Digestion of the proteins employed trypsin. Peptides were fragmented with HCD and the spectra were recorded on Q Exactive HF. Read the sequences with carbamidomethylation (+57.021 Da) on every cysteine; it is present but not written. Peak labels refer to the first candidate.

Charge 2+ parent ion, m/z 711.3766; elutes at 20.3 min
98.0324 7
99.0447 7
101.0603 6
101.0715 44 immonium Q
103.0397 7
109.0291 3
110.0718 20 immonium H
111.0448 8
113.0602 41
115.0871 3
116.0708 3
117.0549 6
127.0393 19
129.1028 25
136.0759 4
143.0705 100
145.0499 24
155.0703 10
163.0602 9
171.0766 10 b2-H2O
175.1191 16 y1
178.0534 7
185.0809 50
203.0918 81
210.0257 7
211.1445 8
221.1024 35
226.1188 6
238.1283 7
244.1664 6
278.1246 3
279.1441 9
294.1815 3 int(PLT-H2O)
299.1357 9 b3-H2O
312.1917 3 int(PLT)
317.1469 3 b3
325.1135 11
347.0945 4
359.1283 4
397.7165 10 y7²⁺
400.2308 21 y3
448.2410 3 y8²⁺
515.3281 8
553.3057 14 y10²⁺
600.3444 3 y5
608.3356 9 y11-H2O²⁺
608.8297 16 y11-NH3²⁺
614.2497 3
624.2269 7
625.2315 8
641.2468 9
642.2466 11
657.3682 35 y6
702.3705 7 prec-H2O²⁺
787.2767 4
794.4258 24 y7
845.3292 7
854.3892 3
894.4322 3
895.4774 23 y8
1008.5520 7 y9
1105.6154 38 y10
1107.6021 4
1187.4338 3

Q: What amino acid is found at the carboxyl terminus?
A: Arginine, R.

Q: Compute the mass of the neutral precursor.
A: 1420.739 Da, found by subtracting 1.00728 from the m/z and multiplying the difference by 2.

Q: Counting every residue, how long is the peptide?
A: 13 residues in total.

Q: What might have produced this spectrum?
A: STQPLTHGTVPQR (prob. 0.99)

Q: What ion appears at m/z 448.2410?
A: m/z 448.2410 corresponds to y8²⁺, i.e. the last 8 residues (THGTVPQR), charge 2+.